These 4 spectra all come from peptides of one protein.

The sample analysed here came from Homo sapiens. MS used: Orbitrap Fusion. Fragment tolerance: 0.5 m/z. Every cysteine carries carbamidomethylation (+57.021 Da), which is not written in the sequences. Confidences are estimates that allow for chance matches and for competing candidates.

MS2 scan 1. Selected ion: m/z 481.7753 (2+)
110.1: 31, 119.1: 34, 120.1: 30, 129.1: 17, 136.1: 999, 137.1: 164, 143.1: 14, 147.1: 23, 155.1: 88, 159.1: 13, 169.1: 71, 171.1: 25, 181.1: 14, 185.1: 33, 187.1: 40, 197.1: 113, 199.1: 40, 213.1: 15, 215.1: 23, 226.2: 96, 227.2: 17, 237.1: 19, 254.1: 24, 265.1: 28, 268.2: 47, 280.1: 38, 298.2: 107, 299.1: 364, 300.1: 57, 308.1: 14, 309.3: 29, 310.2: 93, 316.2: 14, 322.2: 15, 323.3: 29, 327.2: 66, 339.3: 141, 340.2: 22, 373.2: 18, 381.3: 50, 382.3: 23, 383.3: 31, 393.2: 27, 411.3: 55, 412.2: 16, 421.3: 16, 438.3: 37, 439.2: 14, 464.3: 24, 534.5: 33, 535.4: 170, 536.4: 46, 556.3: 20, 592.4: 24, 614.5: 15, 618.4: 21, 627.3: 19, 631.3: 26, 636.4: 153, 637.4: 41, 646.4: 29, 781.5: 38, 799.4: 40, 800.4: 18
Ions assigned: 155.1 y1+, 226.2 y2+, 268.2 y5++, 299.1 a2+, 327.2 b2+, 339.3 y3+, 438.3 y4+, 439.2 y4+ M+1, 535.4 y5+, 536.4 y5+ M+1, 618.4 y6-H2O+, 636.4 y6+, 637.4 y6+ M+1, 781.5 y7-H2O+, 799.4 y7+, 800.4 y7+ M+1
Top hit: YYTPVLAK[+8.0142] - very strong, 99%

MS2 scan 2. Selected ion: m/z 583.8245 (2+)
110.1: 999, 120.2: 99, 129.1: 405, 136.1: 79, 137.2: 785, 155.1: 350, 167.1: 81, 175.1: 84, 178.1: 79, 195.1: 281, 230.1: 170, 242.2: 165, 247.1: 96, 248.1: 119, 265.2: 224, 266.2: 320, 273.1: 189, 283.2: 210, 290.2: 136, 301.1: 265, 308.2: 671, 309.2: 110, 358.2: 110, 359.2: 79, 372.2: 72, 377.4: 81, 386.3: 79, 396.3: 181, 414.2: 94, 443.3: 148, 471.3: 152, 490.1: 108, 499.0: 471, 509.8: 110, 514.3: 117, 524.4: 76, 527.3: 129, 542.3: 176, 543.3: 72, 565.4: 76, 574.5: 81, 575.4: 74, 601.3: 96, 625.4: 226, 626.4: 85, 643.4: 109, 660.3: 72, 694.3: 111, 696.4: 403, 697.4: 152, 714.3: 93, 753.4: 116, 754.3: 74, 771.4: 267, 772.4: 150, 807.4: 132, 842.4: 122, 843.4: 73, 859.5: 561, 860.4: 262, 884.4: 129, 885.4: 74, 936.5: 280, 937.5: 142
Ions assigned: 110.1 Imm-H, 136.1 Imm-Y, 137.2 y1-H2O+, 155.1 y1+, 265.2 y2-H2O+, 266.2 y2-NH3+, 283.2 y2+, 290.2 b3-H2O+, 308.2 b3+, 386.3 b7++, 396.3 y3+, 443.3 a4+, 471.3 b4+, 499.0 y8++, 514.3 a5+, 527.3 y9++, 542.3 b5+, 543.3 b5+ M+1, 625.4 y5+, 626.4 y5+ M+1, 643.4 b6+, 696.4 y6+, 697.4 y6+ M+1, 753.4 b7-H2O+, 771.4 b7+, 772.4 b7+ M+1, 842.4 y7-NH3+, 843.4 y7-NH3+ M+1, 859.5 y7+, 860.4 y7+ M+1, 884.4 b8+, 885.4 b8+ M+1
Top hit: LGHYATQLQK[+8.0142] - very strong, 99%

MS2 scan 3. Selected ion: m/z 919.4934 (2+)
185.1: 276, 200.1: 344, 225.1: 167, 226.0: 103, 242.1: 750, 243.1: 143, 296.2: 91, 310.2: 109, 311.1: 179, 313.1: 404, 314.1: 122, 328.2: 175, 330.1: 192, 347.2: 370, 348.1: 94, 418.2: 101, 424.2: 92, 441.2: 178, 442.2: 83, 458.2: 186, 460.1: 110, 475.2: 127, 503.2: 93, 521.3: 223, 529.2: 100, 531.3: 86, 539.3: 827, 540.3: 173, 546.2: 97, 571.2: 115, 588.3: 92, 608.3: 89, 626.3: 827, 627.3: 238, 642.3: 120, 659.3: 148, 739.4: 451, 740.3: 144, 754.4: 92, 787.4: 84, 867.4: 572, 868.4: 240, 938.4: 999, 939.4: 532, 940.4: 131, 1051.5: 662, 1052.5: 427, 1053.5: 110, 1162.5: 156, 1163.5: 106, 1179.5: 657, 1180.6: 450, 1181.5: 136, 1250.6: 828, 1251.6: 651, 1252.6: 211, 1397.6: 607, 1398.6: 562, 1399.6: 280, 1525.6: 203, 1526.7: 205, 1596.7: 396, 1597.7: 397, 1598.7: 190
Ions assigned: 185.1 y1+, 225.1 b2-NH3+, 242.1 b2+, 296.2 b3-NH3+ or y2-H2O+, 313.1 b3+, 314.1 y2+, 424.2 b4-NH3+ or y3-H2O+, 441.2 b4+, 442.2 y3+, 521.3 y4-H2O+, 539.3 y4+, 540.3 y4+ M+1, 571.2 b5-NH3+, 588.3 b5+, 608.3 y5-H2O+, 626.3 y5+, 627.3 y5+ M+1, 642.3 b6-NH3+, 659.3 b6+, 739.4 y6+, 740.3 y6+ M+1, 787.4 b7+, 867.4 y7+, 868.4 y7+ M+1, 938.4 y8+, 939.4 y8+ M+1, 1051.5 y9+, 1052.5 y9+ M+1, 1162.5 y10-NH3+, 1163.5 y10-NH3+ M+1, 1179.5 y10+, 1180.6 y10+ M+1, 1250.6 y11+, 1251.6 y11+ M+1, 1397.6 y12+, 1398.6 y12+ M+1, 1525.6 y13+, 1526.7 y13+ M+1, 1596.7 y14+, 1597.7 y14+ M+1
Top hit: IQAQFAQLAQLSPQER[+10.0083] - very strong, 99%

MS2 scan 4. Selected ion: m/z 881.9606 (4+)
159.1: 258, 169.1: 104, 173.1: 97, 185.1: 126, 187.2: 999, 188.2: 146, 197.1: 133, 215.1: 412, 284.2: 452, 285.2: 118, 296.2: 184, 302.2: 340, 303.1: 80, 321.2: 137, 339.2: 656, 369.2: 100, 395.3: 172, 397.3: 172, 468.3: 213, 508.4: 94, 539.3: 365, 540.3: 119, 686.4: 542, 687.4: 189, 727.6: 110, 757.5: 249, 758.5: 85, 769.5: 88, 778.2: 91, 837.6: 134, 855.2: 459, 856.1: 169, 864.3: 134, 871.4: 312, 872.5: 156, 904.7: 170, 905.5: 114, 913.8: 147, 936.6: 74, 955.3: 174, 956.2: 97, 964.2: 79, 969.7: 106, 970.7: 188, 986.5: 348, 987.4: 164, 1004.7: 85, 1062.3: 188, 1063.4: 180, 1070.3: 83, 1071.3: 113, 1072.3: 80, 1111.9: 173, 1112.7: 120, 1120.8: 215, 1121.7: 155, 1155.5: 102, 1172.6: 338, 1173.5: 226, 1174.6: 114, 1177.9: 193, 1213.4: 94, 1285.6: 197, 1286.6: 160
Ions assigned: 159.1 Imm-W, 185.1 y1+, 187.2 a2+, 197.1 b2-H2O+, 215.1 b2+, 284.2 b3-H2O+, 302.2 b3+, 321.2 y3-H2O+, 339.2 y3+, 397.3 b4-H2O+, 468.3 y4+, 539.3 y5+, 540.3 y5+ M+1, 686.4 y6+, 687.4 y6+ M+1, 757.5 y7+, 758.5 y7+ M+1, 871.4 y8+, 872.5 y8+ M+1, 986.5 y9+, 987.4 y9+ M+1, 1062.3 b21-H2O++, 1071.3 b21++, 1111.9 b22-H2O++ or y20++, 1120.8 b22++, 1155.5 y21++ or y10-NH3+, 1172.6 y10+, 1173.5 y10+ M+1, 1285.6 y11+, 1286.6 y11+ M+1
Top hit: TLSLPVVVIVHGSQDHNATATVLWDNAFAEPGR[+10.0083] - very strong, 99%

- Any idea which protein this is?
  Signal transducer and activator of transcription 5A (STAT5A, P42229).

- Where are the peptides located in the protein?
  LGHYATQLQK (87-96), IQAQFAQLAQLSPQER (182-197), TLSLPVVVIVHGSQDHNATATVLWDNAFAEPGR (461-493), YYTPVLAK (682-689).

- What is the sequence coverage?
  67 of the 794 residues, or 8%.